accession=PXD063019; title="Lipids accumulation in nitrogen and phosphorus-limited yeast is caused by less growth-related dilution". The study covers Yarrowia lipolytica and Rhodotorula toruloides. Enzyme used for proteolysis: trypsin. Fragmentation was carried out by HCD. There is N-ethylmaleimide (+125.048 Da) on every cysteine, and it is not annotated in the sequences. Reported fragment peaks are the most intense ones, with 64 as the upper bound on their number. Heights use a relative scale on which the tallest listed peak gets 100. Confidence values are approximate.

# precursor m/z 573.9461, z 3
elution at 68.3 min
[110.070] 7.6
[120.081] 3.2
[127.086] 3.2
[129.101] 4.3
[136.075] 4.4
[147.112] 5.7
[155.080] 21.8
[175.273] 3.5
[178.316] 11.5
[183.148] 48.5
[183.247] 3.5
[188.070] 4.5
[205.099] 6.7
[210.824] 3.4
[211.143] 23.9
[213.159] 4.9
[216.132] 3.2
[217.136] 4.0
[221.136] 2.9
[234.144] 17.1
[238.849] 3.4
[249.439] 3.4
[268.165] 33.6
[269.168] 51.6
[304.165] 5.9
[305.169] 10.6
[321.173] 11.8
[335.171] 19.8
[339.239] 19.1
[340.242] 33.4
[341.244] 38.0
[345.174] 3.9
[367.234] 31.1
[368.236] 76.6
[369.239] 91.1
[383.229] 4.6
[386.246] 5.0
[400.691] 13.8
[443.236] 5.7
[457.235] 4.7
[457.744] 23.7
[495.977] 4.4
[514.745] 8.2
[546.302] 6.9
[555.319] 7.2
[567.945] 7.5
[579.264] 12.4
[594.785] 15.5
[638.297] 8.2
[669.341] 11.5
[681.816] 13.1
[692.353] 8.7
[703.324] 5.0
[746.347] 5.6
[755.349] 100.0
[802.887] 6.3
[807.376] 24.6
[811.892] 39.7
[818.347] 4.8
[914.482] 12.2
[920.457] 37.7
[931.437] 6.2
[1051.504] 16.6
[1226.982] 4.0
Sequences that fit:
1. PLFSSHMLDLSEESK (prob. 99%)
Molecular formula: C75H118N18O26S | Theoretical neutral mass: 1718.8185 Da | Share of listed intensity explained: 45% | Bonds covered: 12 of 14 | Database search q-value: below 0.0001 | Measured neutral mass: 1718.816 Da | Peptide ends: one end was not made by the enzyme | Order not fixed by the main ion series: S11-E13
Annotation: 147.112 -> y1; 234.144 -> y2; 579.264 -> y5; 692.353 -> y6; 807.376 -> y7; 920.457 -> y8; 1051.504 -> y9; 594.785 -> y10++; 638.297 -> y11++; 681.816 -> y12++; 755.349 -> y13++; 811.892 -> y14++; 211.143 -> b2; 669.341 -> b6; 335.171 -> b6++; 400.691 -> b7++; 457.235 -> b8++; 514.745 -> b9++; 129.101 -> y1-H2O; 216.132 -> y2-H2O; 345.174 -> y3-H2O; 746.347 -> y13-H2O++; 802.887 -> y14-H2O++; 183.148 -> a2; 567.945 -> precursor-H2O+++; 110.070 -> imm(H); 120.081 -> imm(F)